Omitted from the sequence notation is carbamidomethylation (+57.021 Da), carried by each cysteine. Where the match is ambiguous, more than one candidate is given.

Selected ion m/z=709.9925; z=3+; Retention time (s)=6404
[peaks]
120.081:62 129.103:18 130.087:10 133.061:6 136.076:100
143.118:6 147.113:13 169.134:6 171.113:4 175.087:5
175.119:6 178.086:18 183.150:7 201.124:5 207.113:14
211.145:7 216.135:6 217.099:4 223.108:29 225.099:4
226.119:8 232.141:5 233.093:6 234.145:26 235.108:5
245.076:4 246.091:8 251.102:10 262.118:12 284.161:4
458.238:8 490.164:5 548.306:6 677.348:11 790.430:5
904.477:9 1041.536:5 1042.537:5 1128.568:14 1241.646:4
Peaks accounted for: y1 +K 147.113, y2 +S 234.145, y5 +NSI 548.306, y6 +E 677.348, y7 +I 790.430, y8 +N 904.477, y9 +H 1041.536, y10 +S 1128.568, y11 +I 1241.646, b2 +YS 251.102, y1-18 129.103, y1-17 130.087, y2-18 216.135, b2-18 233.093, a2 223.108, int. IS 201.124, int. SF-28 207.113, int. SF-18 217.099, int. SH 225.099, int. SF 235.108, int. DE 245.076, int. NM 246.091, int. FN 262.118, int. NMDE 490.164, immonium F 120.081, immonium Y 136.076, y9 13C 1042.537
Peptide: YSFNMDEISHNIENSISK (confidence 99%)
Mods: none
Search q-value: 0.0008
Precursor neutral mass: 2126.956 Da
Stretches of unproven order: Y1-S2, F3-E7, N14-I16

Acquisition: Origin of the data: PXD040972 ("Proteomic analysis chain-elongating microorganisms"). The digestion used trypsin. Data were collected with HCD fragmentation on Q Exactive.